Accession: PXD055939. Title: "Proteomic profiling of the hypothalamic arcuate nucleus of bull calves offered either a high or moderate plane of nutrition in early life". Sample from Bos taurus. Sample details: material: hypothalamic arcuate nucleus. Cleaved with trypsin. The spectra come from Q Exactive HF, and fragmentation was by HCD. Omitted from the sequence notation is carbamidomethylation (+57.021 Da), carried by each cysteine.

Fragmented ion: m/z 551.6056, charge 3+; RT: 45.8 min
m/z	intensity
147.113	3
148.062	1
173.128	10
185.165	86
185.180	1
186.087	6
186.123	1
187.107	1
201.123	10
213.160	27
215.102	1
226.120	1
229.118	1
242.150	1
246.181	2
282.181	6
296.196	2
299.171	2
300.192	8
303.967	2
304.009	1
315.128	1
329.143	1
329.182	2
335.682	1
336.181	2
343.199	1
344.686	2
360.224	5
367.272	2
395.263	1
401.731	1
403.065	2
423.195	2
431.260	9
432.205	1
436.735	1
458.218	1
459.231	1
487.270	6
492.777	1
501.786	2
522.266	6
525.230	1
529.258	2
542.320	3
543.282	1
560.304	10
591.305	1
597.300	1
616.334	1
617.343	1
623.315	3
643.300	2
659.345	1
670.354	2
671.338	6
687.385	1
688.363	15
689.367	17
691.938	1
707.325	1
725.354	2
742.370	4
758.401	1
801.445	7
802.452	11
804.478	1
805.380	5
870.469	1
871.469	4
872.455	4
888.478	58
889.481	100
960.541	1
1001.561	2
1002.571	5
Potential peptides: {"DVAHLGPDPQTPYSR": "90%"}
Mods: none
Explained peaks: y4 522.27; b8 805.38; y5 623.32; b4 423.20; a2 187.11; b2 215.10